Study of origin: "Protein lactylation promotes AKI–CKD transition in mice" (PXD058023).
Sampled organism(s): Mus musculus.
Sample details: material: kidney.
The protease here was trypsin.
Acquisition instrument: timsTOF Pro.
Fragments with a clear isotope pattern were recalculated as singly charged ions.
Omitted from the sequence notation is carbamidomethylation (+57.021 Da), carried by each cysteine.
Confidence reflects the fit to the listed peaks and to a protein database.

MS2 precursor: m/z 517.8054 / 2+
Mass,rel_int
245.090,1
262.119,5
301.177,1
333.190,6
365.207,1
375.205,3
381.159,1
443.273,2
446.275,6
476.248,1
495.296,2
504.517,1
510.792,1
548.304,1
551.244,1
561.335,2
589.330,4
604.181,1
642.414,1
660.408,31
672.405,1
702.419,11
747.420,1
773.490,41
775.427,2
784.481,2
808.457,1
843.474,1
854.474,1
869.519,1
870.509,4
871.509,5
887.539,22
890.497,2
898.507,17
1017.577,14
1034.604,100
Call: FNIK[+86.0368]LWK (confidence 0.80); alternatively FNLK[+86.0368]LWK (confidence 0.05)
Observed mass: 1033.596 Da
Explained peaks for the leading candidate: 245.090 is b2-17 | 262.119 is b2 | 333.190 is y2 | 375.205 is b3 | 446.275 is y3 | 561.335 is a4 | 589.330 is b4 | 660.408 is y4 | 702.419 is b5 | 773.490 is y5 | 870.509 is y6-17 | 871.509 is y6-17 iso1 | 887.539 is y6 | 1034.604 is p